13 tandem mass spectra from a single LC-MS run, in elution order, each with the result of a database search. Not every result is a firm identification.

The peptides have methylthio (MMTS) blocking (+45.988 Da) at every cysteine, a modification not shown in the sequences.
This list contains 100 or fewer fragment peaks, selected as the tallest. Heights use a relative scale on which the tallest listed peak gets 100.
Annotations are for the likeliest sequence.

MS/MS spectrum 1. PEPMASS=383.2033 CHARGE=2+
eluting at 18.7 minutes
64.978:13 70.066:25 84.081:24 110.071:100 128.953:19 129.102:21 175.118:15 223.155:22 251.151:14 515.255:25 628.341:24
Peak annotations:
mz,ion
628.341,y6
129.102,y1-H2O
84.081,imm. K-NH3
110.071,imm. H
Top candidate: HSHVGTK (tentative, 60%)

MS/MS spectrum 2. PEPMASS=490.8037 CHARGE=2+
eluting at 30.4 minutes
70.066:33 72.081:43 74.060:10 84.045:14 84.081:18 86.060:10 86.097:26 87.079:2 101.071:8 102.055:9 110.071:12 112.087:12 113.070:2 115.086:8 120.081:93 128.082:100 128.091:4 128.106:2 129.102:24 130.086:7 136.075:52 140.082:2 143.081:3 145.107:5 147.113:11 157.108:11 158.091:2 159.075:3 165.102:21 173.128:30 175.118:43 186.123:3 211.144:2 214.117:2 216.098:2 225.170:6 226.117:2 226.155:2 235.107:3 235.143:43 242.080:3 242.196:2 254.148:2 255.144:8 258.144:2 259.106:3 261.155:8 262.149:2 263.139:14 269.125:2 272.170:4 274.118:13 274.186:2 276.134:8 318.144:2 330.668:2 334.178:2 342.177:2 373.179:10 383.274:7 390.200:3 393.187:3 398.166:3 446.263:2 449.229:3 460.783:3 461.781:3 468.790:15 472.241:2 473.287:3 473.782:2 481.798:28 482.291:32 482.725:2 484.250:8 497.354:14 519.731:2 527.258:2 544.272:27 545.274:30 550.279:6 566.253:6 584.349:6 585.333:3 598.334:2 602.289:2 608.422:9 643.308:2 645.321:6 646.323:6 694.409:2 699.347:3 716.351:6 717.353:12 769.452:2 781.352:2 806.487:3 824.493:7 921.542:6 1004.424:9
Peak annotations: none
Top candidate: unassigned

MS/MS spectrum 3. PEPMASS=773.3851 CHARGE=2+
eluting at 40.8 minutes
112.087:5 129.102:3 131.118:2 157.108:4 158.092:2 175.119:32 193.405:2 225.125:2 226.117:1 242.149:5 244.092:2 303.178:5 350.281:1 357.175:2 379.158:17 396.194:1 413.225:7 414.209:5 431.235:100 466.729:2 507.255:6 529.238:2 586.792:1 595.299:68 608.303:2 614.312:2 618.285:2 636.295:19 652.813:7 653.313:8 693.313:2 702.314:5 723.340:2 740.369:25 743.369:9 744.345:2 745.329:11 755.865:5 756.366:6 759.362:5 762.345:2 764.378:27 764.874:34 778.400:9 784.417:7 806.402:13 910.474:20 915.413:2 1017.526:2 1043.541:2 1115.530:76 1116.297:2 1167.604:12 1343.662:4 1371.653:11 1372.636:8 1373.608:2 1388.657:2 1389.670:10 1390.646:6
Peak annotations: none
Top candidate: unknown

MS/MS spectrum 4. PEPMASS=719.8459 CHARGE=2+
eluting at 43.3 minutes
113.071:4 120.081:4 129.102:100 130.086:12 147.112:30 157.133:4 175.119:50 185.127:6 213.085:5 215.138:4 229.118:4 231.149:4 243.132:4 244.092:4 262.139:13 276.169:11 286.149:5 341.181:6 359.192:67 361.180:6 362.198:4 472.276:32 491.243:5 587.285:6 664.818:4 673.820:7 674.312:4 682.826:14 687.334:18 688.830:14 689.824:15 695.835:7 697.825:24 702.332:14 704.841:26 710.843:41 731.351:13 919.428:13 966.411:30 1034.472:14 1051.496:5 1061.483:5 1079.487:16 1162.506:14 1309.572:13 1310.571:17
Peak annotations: none
Top candidate: no confident match

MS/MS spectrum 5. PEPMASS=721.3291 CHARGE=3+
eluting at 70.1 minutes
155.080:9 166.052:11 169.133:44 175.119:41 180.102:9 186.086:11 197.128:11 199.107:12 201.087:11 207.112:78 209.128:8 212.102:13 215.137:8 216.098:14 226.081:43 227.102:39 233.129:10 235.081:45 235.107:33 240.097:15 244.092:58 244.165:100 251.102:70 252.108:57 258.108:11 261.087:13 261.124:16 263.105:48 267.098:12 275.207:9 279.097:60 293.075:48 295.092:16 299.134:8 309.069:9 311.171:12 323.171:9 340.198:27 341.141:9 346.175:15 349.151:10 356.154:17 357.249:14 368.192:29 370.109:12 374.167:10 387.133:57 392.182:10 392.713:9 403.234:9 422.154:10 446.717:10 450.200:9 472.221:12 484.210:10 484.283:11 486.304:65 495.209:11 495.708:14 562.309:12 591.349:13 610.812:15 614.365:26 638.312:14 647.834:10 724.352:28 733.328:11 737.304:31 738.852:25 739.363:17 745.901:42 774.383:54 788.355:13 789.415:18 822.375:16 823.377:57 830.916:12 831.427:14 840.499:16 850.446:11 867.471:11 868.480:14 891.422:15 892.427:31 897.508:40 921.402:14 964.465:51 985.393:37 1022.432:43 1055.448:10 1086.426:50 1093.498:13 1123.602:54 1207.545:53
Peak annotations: none
Top candidate: unassigned

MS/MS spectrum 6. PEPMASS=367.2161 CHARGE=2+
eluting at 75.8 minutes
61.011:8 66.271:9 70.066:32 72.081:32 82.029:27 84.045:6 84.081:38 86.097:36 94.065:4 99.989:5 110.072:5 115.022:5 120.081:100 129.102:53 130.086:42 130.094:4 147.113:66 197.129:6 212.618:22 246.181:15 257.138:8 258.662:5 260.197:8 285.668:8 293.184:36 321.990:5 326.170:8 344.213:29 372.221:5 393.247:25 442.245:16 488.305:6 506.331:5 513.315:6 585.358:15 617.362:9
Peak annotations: none
Top candidate: unidentified

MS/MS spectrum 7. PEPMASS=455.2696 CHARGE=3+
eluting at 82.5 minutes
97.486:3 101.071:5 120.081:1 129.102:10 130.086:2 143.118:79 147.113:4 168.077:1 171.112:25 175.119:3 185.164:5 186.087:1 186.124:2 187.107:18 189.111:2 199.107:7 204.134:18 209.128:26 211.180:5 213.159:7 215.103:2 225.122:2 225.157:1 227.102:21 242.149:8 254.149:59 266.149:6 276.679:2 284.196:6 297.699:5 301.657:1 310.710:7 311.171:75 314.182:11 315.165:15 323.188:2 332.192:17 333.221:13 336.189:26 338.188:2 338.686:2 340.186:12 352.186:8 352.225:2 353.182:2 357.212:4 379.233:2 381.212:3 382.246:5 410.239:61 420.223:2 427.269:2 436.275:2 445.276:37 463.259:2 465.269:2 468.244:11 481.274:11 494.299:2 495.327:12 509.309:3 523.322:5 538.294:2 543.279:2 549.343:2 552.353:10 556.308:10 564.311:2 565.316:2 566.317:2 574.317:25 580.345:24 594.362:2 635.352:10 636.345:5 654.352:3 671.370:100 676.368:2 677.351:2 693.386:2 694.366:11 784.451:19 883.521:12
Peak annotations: none
Top candidate: no peptide assigned

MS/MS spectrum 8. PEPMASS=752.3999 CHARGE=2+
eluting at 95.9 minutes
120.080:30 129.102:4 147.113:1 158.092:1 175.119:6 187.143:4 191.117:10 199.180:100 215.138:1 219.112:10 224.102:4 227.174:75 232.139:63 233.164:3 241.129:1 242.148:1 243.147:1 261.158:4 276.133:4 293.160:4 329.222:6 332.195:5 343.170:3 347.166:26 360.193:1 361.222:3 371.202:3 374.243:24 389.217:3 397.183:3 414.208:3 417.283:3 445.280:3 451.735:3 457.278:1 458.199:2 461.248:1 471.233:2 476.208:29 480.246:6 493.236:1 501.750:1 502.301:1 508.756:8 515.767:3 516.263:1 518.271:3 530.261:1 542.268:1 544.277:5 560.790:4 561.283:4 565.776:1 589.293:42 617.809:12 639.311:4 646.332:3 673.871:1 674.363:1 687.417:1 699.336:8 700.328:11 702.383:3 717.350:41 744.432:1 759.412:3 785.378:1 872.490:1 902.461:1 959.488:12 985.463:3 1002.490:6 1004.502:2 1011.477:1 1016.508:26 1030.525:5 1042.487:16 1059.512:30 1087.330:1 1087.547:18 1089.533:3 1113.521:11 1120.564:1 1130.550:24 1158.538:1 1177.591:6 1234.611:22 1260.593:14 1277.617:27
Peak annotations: none
Top candidate: no reliable match

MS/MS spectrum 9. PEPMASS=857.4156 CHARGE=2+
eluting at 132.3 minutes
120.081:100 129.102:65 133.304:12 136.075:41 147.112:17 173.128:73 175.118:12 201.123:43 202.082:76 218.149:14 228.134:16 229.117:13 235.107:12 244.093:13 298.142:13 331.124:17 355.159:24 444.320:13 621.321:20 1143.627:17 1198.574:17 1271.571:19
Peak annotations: none
Top candidate: none found

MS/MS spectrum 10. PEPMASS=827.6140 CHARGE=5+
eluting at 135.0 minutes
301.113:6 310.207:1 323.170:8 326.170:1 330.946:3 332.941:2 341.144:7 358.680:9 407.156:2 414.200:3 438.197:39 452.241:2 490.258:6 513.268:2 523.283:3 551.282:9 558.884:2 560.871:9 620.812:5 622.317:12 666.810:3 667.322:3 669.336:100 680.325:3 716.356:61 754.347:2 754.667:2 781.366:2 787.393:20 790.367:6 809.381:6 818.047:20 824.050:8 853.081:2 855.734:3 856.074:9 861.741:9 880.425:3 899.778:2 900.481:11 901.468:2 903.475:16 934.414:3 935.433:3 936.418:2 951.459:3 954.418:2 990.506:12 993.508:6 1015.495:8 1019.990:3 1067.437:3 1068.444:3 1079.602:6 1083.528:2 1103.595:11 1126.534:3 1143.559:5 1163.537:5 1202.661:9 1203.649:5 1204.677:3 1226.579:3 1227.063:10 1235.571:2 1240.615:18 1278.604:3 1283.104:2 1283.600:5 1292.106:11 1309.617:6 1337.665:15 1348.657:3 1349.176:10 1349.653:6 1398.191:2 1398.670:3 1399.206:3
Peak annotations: none
Top candidate: not identified

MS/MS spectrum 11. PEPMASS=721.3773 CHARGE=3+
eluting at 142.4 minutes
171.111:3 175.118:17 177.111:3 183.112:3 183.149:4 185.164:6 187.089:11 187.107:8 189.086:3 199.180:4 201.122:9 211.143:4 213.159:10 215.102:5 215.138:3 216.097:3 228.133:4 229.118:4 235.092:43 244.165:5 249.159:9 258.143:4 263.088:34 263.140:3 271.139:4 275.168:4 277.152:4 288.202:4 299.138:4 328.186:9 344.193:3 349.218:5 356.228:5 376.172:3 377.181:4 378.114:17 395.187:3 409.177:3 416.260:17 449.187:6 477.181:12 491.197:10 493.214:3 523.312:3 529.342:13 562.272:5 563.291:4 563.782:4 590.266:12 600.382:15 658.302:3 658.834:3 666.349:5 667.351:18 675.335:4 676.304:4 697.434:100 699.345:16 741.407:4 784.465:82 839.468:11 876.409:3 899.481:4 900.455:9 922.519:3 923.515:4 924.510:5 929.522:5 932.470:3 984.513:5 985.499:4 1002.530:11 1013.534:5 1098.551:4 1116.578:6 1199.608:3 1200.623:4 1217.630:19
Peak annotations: none
Top candidate: none found

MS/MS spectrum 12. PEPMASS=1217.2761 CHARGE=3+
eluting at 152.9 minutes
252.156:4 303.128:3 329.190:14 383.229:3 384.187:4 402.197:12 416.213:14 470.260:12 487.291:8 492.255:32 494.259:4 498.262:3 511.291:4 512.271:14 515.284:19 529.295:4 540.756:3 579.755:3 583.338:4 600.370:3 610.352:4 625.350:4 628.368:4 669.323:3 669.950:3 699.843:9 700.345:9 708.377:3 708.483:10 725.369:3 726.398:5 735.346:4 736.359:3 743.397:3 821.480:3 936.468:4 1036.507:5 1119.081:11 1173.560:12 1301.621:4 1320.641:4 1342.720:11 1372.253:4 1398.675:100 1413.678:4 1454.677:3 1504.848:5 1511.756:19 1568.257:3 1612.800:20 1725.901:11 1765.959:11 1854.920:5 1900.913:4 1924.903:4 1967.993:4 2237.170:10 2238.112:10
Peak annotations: none
Top candidate: not identified

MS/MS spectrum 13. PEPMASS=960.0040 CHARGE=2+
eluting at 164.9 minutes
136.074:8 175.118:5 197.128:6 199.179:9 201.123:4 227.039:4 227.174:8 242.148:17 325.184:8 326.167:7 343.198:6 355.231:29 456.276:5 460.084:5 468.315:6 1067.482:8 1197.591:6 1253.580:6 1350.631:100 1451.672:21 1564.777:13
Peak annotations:
mz,ion
175.118,y1
1067.482,y9
1253.580,y11
1350.631,y12
1451.672,y13
227.174,b2
355.231,b3
468.315,b4
199.179,a2
201.123,SI internal
242.148,IQ internal
325.184,QLT-H2O internal
343.198,QLT internal
456.276,IQLT internal
Top candidate: LIQLTPSVCSIISDVER (good, 90%)
PTMs: only the fixed ones
Protein: Copper-transporting ATPase (CCC2, P38995)
Species: Saccharomyces cerevisiae

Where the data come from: Sample from Saccharomyces cerevisiae. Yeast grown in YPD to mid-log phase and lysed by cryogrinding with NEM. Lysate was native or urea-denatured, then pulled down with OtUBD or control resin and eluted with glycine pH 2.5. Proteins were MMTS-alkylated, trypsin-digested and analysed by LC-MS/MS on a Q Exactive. Sample details: material: whole cell lysate, affinity pulldown eluate; medium: YPD; time: mid-exponential phase. Enzymatic digestion was performed using trypsin. The measurements were made on Q Exactive.